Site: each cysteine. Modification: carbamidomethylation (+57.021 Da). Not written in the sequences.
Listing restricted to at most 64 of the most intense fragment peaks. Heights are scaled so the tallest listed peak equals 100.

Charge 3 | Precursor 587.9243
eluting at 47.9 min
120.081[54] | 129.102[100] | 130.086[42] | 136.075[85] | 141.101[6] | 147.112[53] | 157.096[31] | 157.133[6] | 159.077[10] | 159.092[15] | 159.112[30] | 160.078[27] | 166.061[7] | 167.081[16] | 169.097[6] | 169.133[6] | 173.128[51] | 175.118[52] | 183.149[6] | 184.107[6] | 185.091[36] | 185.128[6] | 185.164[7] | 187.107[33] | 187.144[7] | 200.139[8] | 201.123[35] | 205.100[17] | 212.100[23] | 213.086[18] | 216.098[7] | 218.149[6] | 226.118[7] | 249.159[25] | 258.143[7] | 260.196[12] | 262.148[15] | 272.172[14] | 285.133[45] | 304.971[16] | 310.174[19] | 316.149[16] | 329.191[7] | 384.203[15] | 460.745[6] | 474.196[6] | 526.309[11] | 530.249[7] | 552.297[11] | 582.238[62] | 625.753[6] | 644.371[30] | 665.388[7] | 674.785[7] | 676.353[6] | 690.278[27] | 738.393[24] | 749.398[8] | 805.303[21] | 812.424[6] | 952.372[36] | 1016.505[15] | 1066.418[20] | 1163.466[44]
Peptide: VSLDPSPNFDCHMSR (0.99)
Chemical formula: C73H112N22O25S2
Monoisotopic mass: 1760.7610 Da
Explained intensity: 32%
Bonds covered: 10 of 14
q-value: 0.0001
Neutral mass: 1760.751 Da
Peak assignments: F immonium 120.08, a2 159.11, b2-H2O 169.10, y1 175.12, b2 187.11, y2 262.15, int SLD 316.15, int PNFD 474.20, y4 530.25, y9++ 582.24, y10++ 625.75, y5 690.28, y6 805.30, y7 952.37, y8 1066.42, y9 1163.47

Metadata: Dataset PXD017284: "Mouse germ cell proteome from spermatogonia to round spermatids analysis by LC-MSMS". The sample was obtained from Mus musculus. Proteolytic enzyme: trypsin. Which instrument and fragmentation? Q Exactive HF and HCD.